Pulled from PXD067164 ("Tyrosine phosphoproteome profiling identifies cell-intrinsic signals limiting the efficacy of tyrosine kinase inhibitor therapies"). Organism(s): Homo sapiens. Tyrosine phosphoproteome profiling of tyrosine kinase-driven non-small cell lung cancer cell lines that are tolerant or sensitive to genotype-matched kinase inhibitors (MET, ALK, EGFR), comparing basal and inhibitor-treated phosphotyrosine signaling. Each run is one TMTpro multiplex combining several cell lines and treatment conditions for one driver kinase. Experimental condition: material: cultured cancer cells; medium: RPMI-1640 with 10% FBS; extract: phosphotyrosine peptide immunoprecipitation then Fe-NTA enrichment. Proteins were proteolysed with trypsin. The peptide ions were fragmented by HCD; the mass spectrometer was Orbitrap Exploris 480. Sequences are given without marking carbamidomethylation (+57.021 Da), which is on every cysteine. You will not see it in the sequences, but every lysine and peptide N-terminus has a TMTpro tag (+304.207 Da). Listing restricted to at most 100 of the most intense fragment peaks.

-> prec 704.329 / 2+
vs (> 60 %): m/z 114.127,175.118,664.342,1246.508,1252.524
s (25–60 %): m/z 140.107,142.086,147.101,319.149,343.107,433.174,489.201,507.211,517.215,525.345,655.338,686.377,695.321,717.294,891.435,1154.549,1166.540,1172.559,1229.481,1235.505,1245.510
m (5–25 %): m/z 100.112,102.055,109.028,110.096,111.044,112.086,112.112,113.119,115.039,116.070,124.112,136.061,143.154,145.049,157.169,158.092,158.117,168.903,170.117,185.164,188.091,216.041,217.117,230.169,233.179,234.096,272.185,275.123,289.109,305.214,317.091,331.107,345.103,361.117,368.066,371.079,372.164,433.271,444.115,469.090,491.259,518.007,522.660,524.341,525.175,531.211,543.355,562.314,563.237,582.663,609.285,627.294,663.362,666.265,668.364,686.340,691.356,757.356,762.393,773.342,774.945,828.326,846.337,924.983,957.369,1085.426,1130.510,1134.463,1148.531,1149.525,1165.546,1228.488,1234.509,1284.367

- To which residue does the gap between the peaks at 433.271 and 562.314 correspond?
  That is a gap of 129.043, so it matches glutamate (E) (residue mass 129.043).

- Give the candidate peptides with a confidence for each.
  QEEAEY(+79.97)VR, 99%

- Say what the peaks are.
  y1	175.118
y3	517.215
y5	717.294
y6	846.337
b1	433.271
b2	562.314
b3	691.356
b4	762.393
b5	891.435
b6	1134.463
y1-NH3	158.092
y6-H2O	828.326
y7-H2O	957.369
a3	663.362
p-H3PO4 2+	655.338
p-H2O 2+	695.321
immonium E	102.055
immonium R-NH3	112.086
immonium Y(ph)	216.041
tag ion	305.214

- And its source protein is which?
  Adapter molecule crk (CRK, P46108), residues 131 to 138.